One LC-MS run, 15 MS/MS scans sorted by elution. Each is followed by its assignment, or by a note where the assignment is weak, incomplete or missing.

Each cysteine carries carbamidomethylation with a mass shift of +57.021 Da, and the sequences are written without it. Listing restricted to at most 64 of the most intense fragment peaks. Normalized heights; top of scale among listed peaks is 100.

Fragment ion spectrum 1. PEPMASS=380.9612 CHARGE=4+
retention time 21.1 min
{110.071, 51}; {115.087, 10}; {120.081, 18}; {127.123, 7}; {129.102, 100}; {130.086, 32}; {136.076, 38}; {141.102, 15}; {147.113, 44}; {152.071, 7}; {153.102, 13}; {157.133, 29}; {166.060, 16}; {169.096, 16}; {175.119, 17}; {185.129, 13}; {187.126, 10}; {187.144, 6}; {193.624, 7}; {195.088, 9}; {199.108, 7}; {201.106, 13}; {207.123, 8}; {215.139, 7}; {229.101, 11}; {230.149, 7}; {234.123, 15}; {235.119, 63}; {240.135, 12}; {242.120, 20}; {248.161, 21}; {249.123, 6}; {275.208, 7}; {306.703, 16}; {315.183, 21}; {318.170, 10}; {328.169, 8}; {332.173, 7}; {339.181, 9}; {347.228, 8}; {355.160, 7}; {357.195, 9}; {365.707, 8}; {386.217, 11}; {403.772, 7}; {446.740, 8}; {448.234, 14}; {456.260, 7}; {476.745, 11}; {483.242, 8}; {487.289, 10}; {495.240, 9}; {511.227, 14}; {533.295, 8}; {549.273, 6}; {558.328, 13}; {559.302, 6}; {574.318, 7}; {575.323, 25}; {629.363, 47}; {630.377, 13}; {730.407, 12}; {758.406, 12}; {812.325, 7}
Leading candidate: KPMVLGHEAAGT(-18.01)VTK, probability 0.85
Calculated monoisotopic mass: 1519.8181 Da
Bonds covered: 11 of 14
Species: Mus musculus
Fragment matches: 147.113 [y1+], 248.161 [y2+], 347.228 [y3+], 487.289 [y5+], 558.328 [y6+], 629.363 [y7+], 315.183 [y7++], 758.406 [y8+], 448.234 [y9++], 476.745 [y10++], 318.170 [y10+++], 533.295 [y11++], 357.195 [b3+], 456.260 [b4+], 446.740 [b8++], 129.102 [y1-H2O+], 130.086 [y1-NH3+], 230.149 [y2-H2O+], 207.123 [y4-NH3++], 574.318 [y12-NH3++], 339.181 [b3-H2O+], 240.135 [int. GT(-18.01)V], 328.169 [int. PMV], 110.071 [Imm-H]

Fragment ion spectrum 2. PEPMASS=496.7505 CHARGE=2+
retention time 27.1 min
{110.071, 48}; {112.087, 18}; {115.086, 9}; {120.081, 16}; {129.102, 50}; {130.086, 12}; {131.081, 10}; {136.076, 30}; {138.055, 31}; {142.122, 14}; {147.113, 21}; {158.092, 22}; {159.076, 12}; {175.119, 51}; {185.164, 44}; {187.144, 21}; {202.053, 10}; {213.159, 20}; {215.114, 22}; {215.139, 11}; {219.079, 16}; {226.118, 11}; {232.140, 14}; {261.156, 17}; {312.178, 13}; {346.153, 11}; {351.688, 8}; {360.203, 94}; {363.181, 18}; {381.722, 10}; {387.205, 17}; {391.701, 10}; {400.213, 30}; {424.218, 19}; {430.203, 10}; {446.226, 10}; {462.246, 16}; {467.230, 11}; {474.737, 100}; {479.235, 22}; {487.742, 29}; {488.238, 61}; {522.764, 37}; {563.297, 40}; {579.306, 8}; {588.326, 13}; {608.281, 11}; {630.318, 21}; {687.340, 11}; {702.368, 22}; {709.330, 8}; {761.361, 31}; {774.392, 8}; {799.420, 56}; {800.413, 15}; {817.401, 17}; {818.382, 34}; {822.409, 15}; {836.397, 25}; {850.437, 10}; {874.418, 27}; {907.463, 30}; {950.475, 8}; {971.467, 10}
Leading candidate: TGDRTVMGR, probability 0.99
Calculated monoisotopic mass: 991.4869 Da
Bonds covered: 8 of 8
Fragment matches: 175.119 [y1+], 232.140 [y2+], 363.181 [y3+], 462.246 [y4+], 563.297 [y5+], 360.203 [y6++], 446.226 [y8++], 159.076 [b2+], 430.203 [b4+], 630.318 [b6+], 761.361 [b7+], 818.382 [b8+], 158.092 [y1-NH3+], 215.114 [y2-NH3+], 346.153 [y3-NH3+], 702.368 [y6-NH3+], 351.688 [y6-NH3++], 817.401 [y7-NH3+], 874.418 [y8-NH3+], 131.081 [a2+], 487.742 [prec-H2O++], 488.238 [prec-NH3++], 112.087 [Imm-R-NH3]

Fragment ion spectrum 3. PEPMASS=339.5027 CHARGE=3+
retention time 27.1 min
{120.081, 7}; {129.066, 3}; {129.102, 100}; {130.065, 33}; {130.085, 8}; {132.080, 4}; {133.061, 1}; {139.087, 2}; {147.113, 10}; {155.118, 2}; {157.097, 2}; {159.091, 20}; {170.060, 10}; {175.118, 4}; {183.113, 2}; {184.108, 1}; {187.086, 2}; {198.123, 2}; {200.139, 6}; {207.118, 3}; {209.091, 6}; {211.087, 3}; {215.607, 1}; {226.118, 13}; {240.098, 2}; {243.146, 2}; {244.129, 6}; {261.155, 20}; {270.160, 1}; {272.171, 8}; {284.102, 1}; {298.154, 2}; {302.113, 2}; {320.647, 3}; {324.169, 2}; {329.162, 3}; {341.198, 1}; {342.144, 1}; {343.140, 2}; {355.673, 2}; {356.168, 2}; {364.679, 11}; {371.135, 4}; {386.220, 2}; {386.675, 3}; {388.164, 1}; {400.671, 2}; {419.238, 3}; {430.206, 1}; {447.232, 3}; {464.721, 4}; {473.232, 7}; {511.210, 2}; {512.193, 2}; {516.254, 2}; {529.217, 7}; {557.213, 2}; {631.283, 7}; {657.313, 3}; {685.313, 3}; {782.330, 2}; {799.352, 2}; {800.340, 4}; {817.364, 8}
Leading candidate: AKWDS(-18.01)WNK, probability 0.70; else AKWD(-18.01)SWNK, probability 0.20
The fragments leave the site open.
Species: Mus musculus
Fragment matches (top candidate): 147.113 [y1+], 261.155 [y2+], 447.232 [y3+], 516.254 [y4+], 631.283 [y5+], 817.364 [y6+], 473.232 [y7++], 200.139 [b2+], 386.220 [b3+], 129.102 [y1-H2O+], 130.085 [y1-NH3+], 243.146 [y2-H2O+], 244.129 [y2-NH3+], 430.206 [y3-NH3+], 215.607 [y3-NH3++], 799.352 [y6-H2O+], 800.340 [y6-NH3+], 400.671 [y6-NH3++], 464.721 [y7-NH3++], 183.113 [b2-NH3+], 371.135 [int. WDS(-18.01)], 557.213 [int. WDS(-18.01)W], 159.091 [Imm-W]

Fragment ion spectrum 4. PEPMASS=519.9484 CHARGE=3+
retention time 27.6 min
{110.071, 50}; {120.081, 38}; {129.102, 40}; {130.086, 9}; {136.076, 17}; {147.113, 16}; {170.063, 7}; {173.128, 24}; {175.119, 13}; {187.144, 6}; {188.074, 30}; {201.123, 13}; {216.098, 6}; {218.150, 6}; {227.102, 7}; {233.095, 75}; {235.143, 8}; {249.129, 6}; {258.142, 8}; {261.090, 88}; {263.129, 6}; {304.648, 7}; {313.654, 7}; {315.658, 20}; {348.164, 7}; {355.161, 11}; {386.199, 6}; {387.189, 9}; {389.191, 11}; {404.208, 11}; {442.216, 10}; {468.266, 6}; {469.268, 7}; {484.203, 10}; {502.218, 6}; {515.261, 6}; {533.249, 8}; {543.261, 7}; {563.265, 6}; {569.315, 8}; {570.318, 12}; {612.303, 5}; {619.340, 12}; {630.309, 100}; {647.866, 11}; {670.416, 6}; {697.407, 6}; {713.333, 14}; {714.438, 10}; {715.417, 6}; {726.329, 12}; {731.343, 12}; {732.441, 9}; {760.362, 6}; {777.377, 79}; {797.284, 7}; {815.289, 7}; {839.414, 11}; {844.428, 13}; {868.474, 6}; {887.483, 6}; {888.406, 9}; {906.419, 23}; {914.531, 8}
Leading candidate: unassigned

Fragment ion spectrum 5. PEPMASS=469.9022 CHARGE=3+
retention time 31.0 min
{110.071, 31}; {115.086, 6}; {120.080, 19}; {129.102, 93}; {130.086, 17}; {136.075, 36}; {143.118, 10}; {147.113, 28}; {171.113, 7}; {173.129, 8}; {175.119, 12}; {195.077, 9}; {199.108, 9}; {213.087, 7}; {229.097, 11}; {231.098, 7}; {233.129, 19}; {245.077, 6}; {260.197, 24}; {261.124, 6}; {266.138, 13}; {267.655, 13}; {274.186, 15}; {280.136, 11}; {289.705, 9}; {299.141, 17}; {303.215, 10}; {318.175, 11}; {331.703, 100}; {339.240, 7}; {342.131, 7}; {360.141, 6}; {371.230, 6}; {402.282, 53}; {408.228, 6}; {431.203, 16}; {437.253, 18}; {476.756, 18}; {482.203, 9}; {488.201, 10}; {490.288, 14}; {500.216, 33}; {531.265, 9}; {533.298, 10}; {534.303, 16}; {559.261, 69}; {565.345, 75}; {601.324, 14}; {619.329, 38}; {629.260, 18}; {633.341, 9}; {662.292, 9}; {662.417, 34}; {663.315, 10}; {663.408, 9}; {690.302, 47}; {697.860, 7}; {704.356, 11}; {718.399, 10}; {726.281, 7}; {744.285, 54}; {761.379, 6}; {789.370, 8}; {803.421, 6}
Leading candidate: (-18.01)-EYRQMVETELK, probability 0.65
Fragment matches: 147.113 [y1+], 260.197 [y2+], 490.288 [y4+], 619.329 [y5+], 718.399 [y6+], 431.203 [b3+], 559.261 [b4+], 280.136 [b4++], 690.302 [b5+], 789.370 [b6+], 129.102 [y1-H2O+], 130.086 [y1-NH3+], 371.230 [y3-H2O+], 601.324 [y5-H2O+], 531.265 [a4+], 761.379 [a6+], 342.131 [int. ETE-H2O], 360.141 [int. ETE], 136.075 [Imm-Y]

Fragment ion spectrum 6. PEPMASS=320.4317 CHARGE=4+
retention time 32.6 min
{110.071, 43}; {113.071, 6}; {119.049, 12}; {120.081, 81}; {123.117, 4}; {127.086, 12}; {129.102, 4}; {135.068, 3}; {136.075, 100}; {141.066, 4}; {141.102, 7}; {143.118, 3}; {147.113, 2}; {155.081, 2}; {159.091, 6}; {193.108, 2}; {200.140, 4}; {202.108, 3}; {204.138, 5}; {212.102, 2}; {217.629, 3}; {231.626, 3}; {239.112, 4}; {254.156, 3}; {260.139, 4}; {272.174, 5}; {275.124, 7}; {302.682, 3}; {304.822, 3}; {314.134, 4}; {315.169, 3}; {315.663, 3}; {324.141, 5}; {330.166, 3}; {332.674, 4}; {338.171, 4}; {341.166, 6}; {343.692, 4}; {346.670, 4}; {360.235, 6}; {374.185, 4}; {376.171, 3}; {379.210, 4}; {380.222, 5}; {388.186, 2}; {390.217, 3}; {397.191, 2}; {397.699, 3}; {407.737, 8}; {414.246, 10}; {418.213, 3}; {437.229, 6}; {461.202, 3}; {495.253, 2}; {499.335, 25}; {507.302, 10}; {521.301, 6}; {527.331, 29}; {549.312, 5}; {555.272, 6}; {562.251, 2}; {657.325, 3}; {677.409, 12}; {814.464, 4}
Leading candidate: unknown

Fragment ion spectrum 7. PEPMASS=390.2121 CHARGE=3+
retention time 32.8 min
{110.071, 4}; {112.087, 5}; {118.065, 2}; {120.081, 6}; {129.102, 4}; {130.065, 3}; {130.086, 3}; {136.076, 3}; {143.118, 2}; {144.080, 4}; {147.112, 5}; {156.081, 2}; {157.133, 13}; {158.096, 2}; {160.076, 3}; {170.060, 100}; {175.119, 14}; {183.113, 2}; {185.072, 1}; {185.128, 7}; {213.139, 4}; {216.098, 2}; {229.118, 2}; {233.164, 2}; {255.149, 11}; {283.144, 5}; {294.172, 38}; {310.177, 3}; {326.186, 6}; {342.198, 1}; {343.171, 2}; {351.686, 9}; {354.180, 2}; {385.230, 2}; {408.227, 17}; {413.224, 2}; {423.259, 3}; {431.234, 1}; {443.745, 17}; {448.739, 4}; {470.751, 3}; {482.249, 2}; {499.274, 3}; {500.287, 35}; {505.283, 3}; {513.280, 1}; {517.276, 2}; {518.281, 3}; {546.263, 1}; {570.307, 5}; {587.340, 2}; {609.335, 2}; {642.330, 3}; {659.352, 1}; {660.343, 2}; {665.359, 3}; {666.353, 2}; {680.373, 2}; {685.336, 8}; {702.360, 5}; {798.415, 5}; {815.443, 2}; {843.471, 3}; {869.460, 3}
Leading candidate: none found

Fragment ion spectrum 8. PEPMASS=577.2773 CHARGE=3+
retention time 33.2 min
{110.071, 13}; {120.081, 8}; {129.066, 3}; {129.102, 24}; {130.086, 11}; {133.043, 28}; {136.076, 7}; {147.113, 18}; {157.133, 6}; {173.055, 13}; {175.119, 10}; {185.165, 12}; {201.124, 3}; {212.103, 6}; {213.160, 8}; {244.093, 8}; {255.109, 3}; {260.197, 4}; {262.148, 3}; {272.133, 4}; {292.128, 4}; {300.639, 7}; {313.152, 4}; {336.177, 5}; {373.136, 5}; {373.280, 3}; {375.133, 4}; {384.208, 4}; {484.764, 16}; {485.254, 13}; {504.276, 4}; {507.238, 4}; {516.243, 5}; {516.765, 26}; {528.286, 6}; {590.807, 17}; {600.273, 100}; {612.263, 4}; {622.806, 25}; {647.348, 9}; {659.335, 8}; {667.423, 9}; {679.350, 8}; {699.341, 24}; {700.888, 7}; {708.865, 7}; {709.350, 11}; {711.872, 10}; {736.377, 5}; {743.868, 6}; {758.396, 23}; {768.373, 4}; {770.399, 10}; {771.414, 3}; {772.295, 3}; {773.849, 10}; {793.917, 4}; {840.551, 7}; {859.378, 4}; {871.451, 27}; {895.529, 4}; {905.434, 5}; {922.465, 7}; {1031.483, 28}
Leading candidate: DRVNDVCTN(-17.03)GQDLIK, probability 0.50; else DRVNDVCTNGQ(-17.03)DLIK, probability 0.25
The fragments leave the site open.
Fragment matches (top candidate): 147.113 [y1+], 260.197 [y2+], 373.280 [y3+], 770.399 [y7+], 871.451 [y8+], 1031.483 [y9+], 516.243 [y9++], 272.133 [b2+], 600.273 [b5+], 300.639 [b5++], 699.341 [b6+], 859.378 [b7+], 129.102 [y1-H2O+], 130.086 [y1-NH3+], 507.238 [y9-H2O++], 255.109 [b2-NH3+], 292.128 [b5-NH3++], 375.133 [int. DVC], 133.043 [Imm-C(cam)]

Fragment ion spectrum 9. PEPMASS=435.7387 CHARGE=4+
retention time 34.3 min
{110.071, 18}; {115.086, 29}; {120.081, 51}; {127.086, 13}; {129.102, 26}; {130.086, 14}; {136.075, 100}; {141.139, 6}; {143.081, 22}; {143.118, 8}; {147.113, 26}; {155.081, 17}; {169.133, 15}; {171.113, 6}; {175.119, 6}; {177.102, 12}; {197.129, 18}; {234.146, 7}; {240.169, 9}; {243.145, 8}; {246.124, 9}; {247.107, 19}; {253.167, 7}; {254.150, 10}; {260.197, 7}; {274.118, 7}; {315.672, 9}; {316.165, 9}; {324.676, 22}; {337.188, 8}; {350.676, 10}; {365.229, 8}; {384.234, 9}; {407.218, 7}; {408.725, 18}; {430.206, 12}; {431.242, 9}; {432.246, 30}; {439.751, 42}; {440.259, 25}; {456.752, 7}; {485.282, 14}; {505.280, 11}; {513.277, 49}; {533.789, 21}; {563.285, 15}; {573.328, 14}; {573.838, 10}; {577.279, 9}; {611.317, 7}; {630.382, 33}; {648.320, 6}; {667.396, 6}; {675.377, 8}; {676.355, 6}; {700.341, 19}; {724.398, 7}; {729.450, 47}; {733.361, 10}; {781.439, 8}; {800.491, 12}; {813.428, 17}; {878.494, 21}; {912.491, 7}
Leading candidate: QYVGFAT(-18.01)LPNQVHRK, probability 0.40
Fragment matches: 147.113 [y1+], 667.396 [y5+], 781.439 [y6+], 878.494 [y7+], 439.751 [y7++], 573.328 [y10++], 675.377 [y12++], 129.102 [y1-H2O+], 130.086 [y1-NH3+], 274.118 [b2-H2O+], 430.206 [b4-H2O+], 577.279 [b5-H2O+], 110.071 [Imm-H], 120.081 [Imm-F], 136.075 [Imm-Y]

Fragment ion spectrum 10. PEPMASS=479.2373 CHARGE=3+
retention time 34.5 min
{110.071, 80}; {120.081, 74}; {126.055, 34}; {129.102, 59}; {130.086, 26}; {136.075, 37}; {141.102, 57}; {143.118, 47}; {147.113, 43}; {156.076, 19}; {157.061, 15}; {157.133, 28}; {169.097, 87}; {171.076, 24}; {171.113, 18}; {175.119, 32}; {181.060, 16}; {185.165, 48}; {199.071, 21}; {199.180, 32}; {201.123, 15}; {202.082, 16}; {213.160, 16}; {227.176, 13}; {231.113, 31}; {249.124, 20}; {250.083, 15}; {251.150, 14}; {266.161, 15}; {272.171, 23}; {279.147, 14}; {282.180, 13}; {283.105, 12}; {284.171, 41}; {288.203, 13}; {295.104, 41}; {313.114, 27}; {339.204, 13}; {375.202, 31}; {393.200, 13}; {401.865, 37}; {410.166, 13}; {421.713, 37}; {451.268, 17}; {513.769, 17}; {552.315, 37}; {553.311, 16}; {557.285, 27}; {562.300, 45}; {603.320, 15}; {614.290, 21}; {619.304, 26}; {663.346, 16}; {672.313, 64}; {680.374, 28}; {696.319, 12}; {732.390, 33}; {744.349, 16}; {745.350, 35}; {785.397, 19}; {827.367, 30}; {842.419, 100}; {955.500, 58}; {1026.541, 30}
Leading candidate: (-18.01)-ESNPALGIDCLHK, probability 0.75
Fragment matches: 147.113 [y1+], 284.171 [y2+], 557.285 [y4+], 279.147 [y4++], 672.313 [y5+], 785.397 [y6+], 393.200 [y6++], 842.419 [y7+], 421.713 [y7++], 955.500 [y8+], 1026.541 [y9+], 513.769 [y9++], 562.300 [y10++], 375.202 [y10+++], 199.071 [b2+], 313.114 [b3+], 410.166 [b4+], 129.102 [y1-H2O+], 130.086 [y1-NH3+], 266.161 [y2-H2O+], 181.060 [b2-H2O+], 295.104 [b3-H2O+], 171.076 [a2+], 282.180 [int. PAL], 339.204 [int. PALG], 110.071 [Imm-H]

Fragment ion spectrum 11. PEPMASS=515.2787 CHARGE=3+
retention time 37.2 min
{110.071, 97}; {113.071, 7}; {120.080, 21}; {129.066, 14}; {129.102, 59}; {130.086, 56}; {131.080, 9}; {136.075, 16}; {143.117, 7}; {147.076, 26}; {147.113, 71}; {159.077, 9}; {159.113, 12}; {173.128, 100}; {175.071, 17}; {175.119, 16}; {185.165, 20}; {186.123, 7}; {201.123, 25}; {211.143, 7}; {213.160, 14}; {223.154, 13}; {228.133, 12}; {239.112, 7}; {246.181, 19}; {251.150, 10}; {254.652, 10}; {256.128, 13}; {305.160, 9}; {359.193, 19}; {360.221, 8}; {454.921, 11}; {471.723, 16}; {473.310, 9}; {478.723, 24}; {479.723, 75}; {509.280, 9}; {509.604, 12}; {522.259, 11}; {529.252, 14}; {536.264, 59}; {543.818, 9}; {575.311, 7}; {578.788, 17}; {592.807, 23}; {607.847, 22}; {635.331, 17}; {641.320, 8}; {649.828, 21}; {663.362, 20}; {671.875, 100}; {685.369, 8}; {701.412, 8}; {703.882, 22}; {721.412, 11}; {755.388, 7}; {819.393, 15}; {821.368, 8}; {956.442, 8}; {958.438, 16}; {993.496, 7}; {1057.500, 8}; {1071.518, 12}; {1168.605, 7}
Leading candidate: no confident match

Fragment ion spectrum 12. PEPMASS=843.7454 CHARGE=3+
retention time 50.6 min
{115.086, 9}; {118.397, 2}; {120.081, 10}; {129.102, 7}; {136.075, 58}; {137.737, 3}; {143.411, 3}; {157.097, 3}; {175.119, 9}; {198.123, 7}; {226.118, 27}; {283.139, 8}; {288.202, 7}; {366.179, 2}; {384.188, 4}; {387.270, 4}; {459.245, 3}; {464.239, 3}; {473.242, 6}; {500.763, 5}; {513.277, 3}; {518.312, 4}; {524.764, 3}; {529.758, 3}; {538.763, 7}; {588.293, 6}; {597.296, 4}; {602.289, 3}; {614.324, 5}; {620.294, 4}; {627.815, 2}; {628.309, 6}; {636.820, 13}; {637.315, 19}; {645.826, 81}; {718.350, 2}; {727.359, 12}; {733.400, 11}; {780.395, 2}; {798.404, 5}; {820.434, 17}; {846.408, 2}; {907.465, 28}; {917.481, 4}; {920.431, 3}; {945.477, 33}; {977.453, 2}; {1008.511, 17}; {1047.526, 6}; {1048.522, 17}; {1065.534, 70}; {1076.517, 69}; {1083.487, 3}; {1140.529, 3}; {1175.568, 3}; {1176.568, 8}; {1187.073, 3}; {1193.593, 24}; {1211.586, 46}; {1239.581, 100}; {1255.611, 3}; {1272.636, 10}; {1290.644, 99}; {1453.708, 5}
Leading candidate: no confident match

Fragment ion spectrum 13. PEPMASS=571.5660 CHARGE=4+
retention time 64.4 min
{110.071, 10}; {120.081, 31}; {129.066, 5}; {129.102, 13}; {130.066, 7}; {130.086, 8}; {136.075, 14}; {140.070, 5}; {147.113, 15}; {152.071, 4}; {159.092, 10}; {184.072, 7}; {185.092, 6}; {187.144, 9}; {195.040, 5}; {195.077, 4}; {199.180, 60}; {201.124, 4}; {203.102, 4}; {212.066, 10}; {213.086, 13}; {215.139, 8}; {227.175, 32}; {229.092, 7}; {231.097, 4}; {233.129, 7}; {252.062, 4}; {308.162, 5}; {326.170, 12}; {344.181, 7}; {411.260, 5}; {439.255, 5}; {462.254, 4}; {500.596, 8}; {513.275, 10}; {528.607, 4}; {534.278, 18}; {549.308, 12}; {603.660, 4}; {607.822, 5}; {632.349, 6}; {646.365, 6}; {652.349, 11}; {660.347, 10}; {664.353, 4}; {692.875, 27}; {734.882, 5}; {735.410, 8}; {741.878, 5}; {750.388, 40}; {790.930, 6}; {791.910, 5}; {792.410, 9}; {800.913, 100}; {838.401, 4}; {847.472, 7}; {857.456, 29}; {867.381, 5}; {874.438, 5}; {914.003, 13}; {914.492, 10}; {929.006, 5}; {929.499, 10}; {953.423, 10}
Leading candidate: ETLILITN(+0.98)GLHARDYGLLGGR, probability 0.99
Calculated monoisotopic mass: 2282.2383 Da
Bonds covered: 9 of 20
Species: Mus musculus
Fragment matches: 735.410 [y7+], 607.822 [y11++], 692.875 [y13++], 462.254 [y13+++], 750.388 [y14++], 500.596 [y14+++], 800.913 [y15++], 534.278 [y15+++], 857.456 [y16++], 914.003 [y17++], 231.097 [b2+], 344.181 [b3+], 741.878 [y14-NH3++], 791.910 [y15-H2O++], 213.086 [b2-H2O+], 326.170 [b3-H2O+], 439.255 [b4-H2O+], 203.102 [a2+], 187.144 [int. TL-CO], 199.180 [int. LI-CO], 215.139 [int. TL], 227.175 [int. LI], 110.071 [Imm-H], 136.075 [Imm-Y]

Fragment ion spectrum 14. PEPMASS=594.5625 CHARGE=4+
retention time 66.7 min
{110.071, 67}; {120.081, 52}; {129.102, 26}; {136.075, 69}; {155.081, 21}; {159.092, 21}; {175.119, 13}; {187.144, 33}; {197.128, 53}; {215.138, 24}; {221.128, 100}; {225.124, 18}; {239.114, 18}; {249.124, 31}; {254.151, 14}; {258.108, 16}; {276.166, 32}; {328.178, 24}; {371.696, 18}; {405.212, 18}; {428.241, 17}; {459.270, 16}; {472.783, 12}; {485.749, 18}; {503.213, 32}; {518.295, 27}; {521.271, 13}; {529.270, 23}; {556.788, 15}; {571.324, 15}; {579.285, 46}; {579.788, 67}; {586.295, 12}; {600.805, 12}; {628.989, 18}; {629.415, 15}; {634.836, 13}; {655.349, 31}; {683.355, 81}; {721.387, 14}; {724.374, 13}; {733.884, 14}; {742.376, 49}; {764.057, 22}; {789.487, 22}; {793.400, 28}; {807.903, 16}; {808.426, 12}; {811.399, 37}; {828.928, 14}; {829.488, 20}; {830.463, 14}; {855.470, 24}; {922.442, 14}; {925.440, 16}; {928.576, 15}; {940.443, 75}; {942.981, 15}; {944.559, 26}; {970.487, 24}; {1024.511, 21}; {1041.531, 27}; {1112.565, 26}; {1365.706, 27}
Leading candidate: LTLYDIAHT(-18.01)PGVAADLSHIETR, probability 0.50; else LTLYD(-18.01)IAHTPGVAADLSHIETR, probability 0.20
The fragments leave the site open.
Fragment matches (top candidate): 175.119 [y1+], 276.166 [y2+], 405.212 [y3+], 518.295 [y4+], 655.349 [y5+], 328.178 [y5++], 742.376 [y6+], 371.696 [y6++], 855.470 [y7+], 428.241 [y7++], 970.487 [y8+], 485.749 [y8++], 1041.531 [y9+], 521.271 [y9++], 1112.565 [y10+], 556.788 [y10++], 634.836 [y12++], 1365.706 [y13+], 683.355 [y13++], 793.400 [y15++], 529.270 [y15+++], 828.928 [y16++], 942.981 [y18++], 628.989 [y18+++], 1024.511 [y19++], 215.138 [b2+], 724.374 [y6-H2O+], 197.128 [b2-H2O+], 808.426 [b16-H2O++], 187.144 [a2+], 155.081 [int. PG], 254.151 [int. PGV], 258.108 [int. AAD], 110.071 [Imm-H], 136.075 [Imm-Y]

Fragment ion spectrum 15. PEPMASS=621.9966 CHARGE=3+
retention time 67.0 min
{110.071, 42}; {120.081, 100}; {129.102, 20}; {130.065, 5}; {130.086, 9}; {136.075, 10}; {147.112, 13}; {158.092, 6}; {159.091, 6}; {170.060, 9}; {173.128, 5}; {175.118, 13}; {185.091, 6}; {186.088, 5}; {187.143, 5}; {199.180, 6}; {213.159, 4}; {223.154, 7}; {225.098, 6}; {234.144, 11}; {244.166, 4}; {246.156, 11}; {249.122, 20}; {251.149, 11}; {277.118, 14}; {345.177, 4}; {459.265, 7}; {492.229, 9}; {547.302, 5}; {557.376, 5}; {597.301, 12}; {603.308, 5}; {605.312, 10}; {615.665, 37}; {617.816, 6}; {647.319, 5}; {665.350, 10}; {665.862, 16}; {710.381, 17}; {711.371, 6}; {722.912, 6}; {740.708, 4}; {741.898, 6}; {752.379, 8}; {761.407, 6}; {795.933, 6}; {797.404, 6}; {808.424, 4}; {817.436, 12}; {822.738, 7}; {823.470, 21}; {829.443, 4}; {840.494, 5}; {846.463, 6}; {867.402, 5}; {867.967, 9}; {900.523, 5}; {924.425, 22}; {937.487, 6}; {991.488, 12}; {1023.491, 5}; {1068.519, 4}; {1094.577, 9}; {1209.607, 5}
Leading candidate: QTLDRLLVGDFIEESK via the M+1 peak, probability 0.80; else Q(+0.98)TLDRLLVGDFIEESK, probability 0.10
Deamidation and a 13C precursor both add about 1 Da.
Fragment matches (top candidate): 147.112 [y1+], 234.144 [y2+], 492.229 [y4+], 605.312 [y5+], 752.379 [y6+], 867.402 [y7+], 924.425 [y8+], 1023.491 [y9+], 817.436 [y14++], 867.967 [y15++], 840.494 [b7+], 129.102 [y1-H2O+], 130.086 [y1-NH3+], 345.177 [y3-H2O+], 808.424 [y14-H2O++], 597.301 [b5-NH3+], 710.381 [b6-NH3+], 823.470 [b7-NH3+], 1094.577 [b10-NH3+], 547.302 [b10-H2O++], 741.898 [b13-H2O++], 615.665 [prec-H2O+++], 213.159 [int. LV], 120.081 [Imm-F]

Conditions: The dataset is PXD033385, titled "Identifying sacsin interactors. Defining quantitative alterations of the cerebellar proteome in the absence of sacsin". Species listed for the study: Homo sapiens and Mus musculus. The sample: strain: C57BL/6; material: cerebellum; genotype: wild type; extract: whole tissue lysate (8 M urea); method: Orbitrap Exploris 480. For digestion, trypsin was used. MS2 fragmentation method: HCD.